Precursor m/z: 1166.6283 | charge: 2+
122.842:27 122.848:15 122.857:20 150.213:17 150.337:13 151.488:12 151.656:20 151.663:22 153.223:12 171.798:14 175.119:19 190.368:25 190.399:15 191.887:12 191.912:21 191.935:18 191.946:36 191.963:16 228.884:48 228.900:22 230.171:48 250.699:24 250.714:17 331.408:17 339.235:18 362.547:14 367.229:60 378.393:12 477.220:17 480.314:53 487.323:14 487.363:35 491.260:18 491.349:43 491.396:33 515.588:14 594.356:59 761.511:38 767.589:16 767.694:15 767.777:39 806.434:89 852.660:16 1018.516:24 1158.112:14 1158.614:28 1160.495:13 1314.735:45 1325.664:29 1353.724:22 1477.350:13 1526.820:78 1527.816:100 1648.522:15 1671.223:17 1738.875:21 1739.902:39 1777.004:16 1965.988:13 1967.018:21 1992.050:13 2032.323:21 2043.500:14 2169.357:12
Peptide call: [TMT6plex]-HINPDPDALGSQVGLAETIR (0.90)
Mods: a TMT 6/10/11-plex tag on the N-terminus
Molecular formula: C98[13C]4H167N28[15N]O33
Theoretical neutral mass: 2331.2386 Da
Mass error: +1.5 ppm
Intensity explained: 39%
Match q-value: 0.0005
Marked peaks:
122.842 27 n/a
122.848 15 n/a
122.857 20 n/a
150.213 17 n/a
150.337 13 n/a
151.488 12 n/a
151.656 20 n/a
151.663 22 n/a
153.223 12 n/a
171.798 14 n/a
175.119 19 y1+
190.368 25 n/a
190.399 15 n/a
191.887 12 n/a
191.912 21 n/a
191.935 18 n/a
191.946 36 n/a
191.963 16 n/a
228.884 48 n/a
228.900 22 n/a
230.171 48 cleaved tag
250.699 24 n/a
250.714 17 n/a
331.408 17 n/a
339.235 18 a1+
362.547 14 n/a
367.229 60 b1+
378.393 12 n/a
477.220 17 n/a
480.314 53 b2+
487.323 14 n/a
487.363 35 n/a
491.260 18 n/a
491.349 43 n/a
491.396 33 n/a
515.588 14 n/a
594.356 59 b3+
761.511 38 n/a
767.589 16 n/a
767.694 15 n/a
767.777 39 n/a
806.434 89 b5+
852.660 16 n/a
1018.516 24 b7+
1158.112 14 precursor-NH3++
1158.614 28 precursor-NH3++ iso1
1160.495 13 n/a
1314.735 45 y13+
1325.664 29 n/a
1353.724 22 n/a
1477.350 13 n/a
1526.820 78 y15+
1527.816 100 y15+ iso1
1648.522 15 n/a
1671.223 17 n/a
1738.875 21 y17+
1739.902 39 n/a
1777.004 16 n/a
1965.988 13 n/a
1967.018 21 n/a
1992.050 13 n/a
2032.323 21 n/a
2043.500 14 n/a
2169.357 12 n/a

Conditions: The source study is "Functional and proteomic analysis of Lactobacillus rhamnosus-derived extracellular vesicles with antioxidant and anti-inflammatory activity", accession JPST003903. Taxonomy: Lacticaseibacillus rhamnosus. Conditions of this sample: strain: BS-Pro-8 (KCTC 15876BP); material: bacterial vesicles (extracellular vesicles and cell-derived vesicles, pooled); method: TMT 6-plex, nano-LC C18, Orbitrap Exploris 480; tmt channels: extracellular vesicles and cell-derived vesicles. The sample was digested using trypsin. Dissociation method: HCD.